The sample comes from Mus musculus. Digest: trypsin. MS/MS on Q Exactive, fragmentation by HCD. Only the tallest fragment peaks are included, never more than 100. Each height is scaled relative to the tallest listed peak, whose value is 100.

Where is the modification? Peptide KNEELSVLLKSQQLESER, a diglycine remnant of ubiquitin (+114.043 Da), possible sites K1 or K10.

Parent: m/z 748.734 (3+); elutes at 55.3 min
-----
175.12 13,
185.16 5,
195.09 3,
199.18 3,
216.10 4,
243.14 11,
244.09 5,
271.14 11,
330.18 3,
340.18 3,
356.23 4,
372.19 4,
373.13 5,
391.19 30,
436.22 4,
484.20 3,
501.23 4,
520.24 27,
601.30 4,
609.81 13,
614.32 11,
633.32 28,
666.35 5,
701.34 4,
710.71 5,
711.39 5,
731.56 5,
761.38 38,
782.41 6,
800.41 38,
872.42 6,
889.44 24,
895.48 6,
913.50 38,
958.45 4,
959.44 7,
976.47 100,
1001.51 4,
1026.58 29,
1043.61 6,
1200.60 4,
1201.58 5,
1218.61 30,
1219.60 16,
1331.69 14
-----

The position is K10, as in KNEELSVLLK(gg)SQQLESER. K10, not K1, is consistent with b7 at 800.41, b8 at 913.50 and y9 at 1218.61.

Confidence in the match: confident, 99%
Peak identities: y8 = 976.47 | b7 = 800.41 | y6 = 761.38 | b8 = 913.50 | y9 = 1218.61 | y3 = 391.19 | b9 = 1026.58 | y5 = 633.32 | y4 = 520.24 | y7 = 889.44 | y10 = 1331.69 | y1 = 175.12 | y9^2 = 609.81 | b2 = 243.14 | b5 = 614.32 | y8-NH3 = 959.44 | b7-H2O = 782.41 | b8-H2O = 895.48 | y7-NH3 = 872.42 | internal-NEE = 373.13 | internal-NE = 244.09 | y9-NH3 = 1201.58 | y10^2 = 666.35 | b6 = 701.34 | b3 = 372.19 | internal-LK(gg) = 356.23 | b4 = 501.23 | y9-NH3^2 = 601.30 | y9-H2O = 1200.60 | y8-H2O = 958.45 | y16^2 = 1001.51 | y7-H2O^2 = 436.22 | internal-SQ = 216.10 | internal-K(gg)S = 330.18 | b4-NH3 = 484.20